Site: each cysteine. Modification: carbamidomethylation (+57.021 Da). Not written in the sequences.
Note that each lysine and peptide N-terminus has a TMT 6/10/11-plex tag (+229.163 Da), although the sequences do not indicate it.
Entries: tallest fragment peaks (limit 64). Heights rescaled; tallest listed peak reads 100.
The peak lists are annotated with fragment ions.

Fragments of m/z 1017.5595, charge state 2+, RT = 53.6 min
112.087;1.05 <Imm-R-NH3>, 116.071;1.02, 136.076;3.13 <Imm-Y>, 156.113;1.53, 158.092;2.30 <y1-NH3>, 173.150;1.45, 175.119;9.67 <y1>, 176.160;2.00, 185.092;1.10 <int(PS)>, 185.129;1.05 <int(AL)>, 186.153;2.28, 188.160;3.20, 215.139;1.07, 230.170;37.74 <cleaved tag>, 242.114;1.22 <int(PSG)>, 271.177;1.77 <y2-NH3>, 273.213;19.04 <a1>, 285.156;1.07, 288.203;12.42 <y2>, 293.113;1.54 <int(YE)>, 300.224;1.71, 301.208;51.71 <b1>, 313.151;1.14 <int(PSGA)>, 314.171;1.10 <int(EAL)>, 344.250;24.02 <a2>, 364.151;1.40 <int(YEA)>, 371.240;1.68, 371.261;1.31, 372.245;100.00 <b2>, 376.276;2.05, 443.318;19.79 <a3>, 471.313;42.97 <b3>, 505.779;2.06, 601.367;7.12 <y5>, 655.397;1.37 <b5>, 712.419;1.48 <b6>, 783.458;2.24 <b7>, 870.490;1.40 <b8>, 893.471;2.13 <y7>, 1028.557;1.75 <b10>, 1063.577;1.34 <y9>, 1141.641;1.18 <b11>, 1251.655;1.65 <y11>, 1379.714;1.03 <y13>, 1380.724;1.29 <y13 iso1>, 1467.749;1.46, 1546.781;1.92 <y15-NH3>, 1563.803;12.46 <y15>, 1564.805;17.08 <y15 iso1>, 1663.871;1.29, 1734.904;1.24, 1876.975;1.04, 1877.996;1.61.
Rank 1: AAVPSGASTGIYEALELR (confident, 99%)
Modifications: only the fixed ones
Elemental formula: C87[13C]4H149N22[15N]O29
Calculated mass: 2033.0996 Da
Precursor error: +2.4 ppm
Intensity explained: 93%
Backbone bonds with an ion: 13 of 17
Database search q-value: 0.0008
Measured neutral mass: 2033.104 Da
Order not shown by the fragments: P4-S5, Y12-E13, A14-E16

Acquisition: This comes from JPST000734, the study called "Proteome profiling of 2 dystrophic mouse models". Taxon: Mus musculus. The sample: strain: C57BL/6 background; material: tibialis anterior muscle; health: mixed: healthy and Duchenne muscular dystrophy models; time: 16 weeks of age; multiplexed genotypes: wild type, mdx, mdx52 (3 mice each); fraction: IEF fraction 70. Digestion protease: trypsin. Fragment spectra were generated by HCD and measured on Q Exactive.